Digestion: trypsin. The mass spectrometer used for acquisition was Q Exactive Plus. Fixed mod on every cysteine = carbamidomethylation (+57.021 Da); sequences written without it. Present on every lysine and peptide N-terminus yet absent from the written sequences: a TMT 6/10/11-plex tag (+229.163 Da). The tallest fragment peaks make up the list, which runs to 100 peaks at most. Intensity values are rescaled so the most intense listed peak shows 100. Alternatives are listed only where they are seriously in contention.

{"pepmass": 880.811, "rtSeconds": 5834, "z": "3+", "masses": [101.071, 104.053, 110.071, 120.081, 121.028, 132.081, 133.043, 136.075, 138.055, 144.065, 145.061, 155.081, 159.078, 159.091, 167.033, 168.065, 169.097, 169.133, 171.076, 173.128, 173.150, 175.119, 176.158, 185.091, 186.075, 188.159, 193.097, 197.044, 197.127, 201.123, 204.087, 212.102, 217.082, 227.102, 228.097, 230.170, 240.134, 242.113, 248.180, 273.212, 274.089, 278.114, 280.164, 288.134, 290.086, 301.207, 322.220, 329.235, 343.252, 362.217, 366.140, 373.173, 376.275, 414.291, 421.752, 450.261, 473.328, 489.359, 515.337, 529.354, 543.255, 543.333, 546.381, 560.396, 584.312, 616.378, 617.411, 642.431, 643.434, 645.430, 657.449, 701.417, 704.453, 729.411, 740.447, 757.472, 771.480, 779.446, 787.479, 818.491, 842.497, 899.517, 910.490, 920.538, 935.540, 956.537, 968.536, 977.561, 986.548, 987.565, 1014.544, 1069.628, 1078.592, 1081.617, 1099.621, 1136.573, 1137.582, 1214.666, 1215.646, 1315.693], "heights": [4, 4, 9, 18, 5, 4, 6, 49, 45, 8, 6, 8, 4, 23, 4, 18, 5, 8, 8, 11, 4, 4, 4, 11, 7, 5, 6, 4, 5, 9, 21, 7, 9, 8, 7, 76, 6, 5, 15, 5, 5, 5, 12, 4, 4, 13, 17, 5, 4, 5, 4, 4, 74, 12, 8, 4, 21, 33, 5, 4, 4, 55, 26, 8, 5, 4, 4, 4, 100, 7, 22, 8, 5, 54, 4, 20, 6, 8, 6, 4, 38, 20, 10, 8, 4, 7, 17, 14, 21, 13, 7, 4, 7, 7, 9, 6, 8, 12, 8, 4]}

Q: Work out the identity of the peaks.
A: 376.275 -> y1, 489.359 -> y2, 560.396 -> y3, 657.449 -> y4, 301.207 -> b1, 414.291 -> b2, 543.333 -> b3, 729.411 -> b4, 842.497 -> b5, 899.517 -> b6, 986.548 -> b7, 968.536 -> b7-H2O, 273.212 -> a1, 515.337 -> a3, 701.417 -> a4, 120.081 -> imm F, 159.091 -> imm W, 230.170 -> tag ion

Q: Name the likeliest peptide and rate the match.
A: ALEWLGSTWSFGSAFNPALK [99%]

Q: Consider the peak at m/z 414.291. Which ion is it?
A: Ion: b2. m/z: 414.291. Corresponds to the first 2 residues (AL), charge 1+.

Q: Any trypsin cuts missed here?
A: It has none.